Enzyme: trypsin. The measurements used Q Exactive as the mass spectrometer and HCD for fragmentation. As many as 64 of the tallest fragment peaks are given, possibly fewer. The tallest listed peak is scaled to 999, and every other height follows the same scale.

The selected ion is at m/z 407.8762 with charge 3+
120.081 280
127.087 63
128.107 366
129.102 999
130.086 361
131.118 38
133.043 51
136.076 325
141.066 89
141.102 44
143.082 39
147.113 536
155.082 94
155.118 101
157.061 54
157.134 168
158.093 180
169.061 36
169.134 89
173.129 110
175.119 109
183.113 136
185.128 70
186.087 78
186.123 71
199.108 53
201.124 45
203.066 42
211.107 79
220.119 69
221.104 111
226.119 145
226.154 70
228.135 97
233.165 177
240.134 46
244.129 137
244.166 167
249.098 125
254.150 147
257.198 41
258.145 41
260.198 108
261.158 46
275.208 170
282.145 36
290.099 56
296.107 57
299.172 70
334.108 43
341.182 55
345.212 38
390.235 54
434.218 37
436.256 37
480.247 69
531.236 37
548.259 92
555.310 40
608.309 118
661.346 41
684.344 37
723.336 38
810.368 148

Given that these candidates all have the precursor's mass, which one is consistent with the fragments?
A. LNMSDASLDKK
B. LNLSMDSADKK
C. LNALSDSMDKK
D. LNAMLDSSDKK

C, namely LNALSDSMDKK. Series b and y, matched ions: 4 for A, 4 for B, 8 for C and 5 for D.

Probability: 99%
Fragment assignments: 129.102 is y1-H2O | 130.086 is y1-NH3 | 147.113 is y1 | 211.107 is b2-NH3 | 228.135 is b2 | 257.198 is y2-H2O | 275.208 is y2 | 282.145 is b3-NH3 | 290.099 is int SDS | 299.172 is b3 | 334.108 is int DSM | 390.235 is y3 | 608.309 is y5 | 723.336 is y6 | 810.368 is y7